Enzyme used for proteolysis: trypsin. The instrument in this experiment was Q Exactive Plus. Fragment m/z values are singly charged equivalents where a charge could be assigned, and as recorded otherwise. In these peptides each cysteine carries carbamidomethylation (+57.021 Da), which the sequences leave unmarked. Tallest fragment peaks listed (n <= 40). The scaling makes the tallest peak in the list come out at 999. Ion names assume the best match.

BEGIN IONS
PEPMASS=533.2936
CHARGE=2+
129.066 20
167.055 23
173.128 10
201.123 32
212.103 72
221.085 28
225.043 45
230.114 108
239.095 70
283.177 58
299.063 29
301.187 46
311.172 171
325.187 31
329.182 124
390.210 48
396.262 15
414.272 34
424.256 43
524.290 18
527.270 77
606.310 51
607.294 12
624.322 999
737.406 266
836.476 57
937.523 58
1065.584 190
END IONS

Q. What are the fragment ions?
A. 390.210 [y4] | 527.270 [y5] | 624.322 [y6] | 737.406 [y7] | 836.476 [y8] | 937.523 [y9] | 129.066 [b2] | 230.114 [b3] | 329.182 [b4] | 606.310 [y6-18] | 607.294 [y6-17] | 212.103 [b3-18] | 311.172 [b4-18] | 424.256 [b5-18] | 301.187 [a4] | 524.290 [parent-18^2] | 1065.584 [parent] | 173.128 [TV-28 internal] | 201.123 [TV internal]

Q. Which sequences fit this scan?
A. {"GATVLPHGTGR": "99%"}